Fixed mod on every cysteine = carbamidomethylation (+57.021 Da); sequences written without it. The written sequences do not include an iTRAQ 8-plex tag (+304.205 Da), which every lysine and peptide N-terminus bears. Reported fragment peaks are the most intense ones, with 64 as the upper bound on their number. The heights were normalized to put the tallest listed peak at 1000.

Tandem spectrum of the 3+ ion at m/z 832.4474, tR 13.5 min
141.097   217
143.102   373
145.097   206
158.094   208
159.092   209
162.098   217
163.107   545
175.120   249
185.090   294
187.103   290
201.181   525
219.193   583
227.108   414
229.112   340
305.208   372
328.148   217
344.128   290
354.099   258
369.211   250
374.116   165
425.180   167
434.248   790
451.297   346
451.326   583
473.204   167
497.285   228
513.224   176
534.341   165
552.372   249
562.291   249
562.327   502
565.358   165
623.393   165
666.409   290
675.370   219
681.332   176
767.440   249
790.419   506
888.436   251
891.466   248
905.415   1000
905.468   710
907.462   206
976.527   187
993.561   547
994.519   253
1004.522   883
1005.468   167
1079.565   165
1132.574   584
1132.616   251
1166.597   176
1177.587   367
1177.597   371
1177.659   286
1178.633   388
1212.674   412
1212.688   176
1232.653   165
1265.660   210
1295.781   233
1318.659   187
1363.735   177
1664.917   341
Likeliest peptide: EQLDDVQVSPSPETSQK (confidence 0.99)
Molecular formula: C92[13C]14H175N27[15N]2O39; Monoisotopic mass: 2494.3012 Da; Intensity explained: 31%; Bond coverage: 9 of 16; From protein: D-isomer specific 2-hydroxyacid dehydrogenase NAD-binding domain-containing protein (Ahy_A04g018105, A0A445DCW1)
Assignments:
328.15 → internal PET
434.25 → b1
451.33 → y1
497.29 → y6 2+
666.41 → y3
790.42 → b4
888.44 → b5-NH3
905.47 → b5
976.53 → y6-NH3
993.56 → y6
1004.52 → b6
1132.57 → b7
1177.66 → y8
1318.66 → b9
1363.74 → y10

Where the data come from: This sample is of Arachis hypogaea origin. Proteins were cut into peptides with trypsin. Spectrometer: TripleTOF 5600.